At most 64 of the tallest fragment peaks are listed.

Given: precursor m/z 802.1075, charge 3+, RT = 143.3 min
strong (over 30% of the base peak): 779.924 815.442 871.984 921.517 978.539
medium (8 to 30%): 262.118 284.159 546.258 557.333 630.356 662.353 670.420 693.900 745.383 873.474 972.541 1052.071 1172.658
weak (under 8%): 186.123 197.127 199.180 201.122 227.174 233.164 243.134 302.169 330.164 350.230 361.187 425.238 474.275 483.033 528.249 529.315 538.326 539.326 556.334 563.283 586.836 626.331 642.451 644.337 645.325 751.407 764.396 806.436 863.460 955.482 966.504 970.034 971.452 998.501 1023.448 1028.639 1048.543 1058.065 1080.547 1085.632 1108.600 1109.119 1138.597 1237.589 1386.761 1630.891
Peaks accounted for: 529.32 = y5; 630.36 = y6; 745.38 = y7; 873.47 = y8; 972.54 = y9; 1085.63 = y10; 1172.66 = y11; 586.84 = y11^2; 693.90 = y13^2; 751.41 = y14^2; 779.92 = y15^2; 815.44 = y16^2; 871.98 = y17^2; 921.52 = y18^2; 978.54 = y19^2; 1052.07 = y20^2; 1108.60 = y21^2; 302.17 = b3; 563.28 = b5; 662.35 = b6; 806.44 = y16-H2O^2; 863.46 = y17-NH3^2; 970.03 = y19-NH3^2; 284.16 = b3-H2O; 546.26 = b5-NH3; 644.34 = b6-H2O; 645.33 = b6-NH3; 201.12 = IS internal; 262.12 = FN internal; 330.16 = DTI internal; 361.19 = FNV internal
Peptide matches:
  STLFNVIAGDTISIVKDTPGVTR - 99%
PTMs: none | Calculated monoisotopic mass: 2403.3009 Da | Precursor error: -0.1 ppm | Bonds covered: 16 of 22 | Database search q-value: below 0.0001 | Neutral mass: 2403.301 Da

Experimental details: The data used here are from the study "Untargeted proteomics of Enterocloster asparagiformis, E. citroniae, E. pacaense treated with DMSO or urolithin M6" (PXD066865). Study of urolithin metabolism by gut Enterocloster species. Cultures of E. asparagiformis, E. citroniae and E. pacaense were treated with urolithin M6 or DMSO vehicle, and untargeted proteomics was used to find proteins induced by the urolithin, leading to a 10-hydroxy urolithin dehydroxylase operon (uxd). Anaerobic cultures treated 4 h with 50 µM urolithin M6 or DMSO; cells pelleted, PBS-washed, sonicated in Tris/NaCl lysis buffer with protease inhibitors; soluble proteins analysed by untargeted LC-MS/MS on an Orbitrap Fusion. Experimental condition: material: cell lysate; treatment: vehicle (DMSO); time: 4 h. The protease here was trypsin. Instrument: Orbitrap Fusion.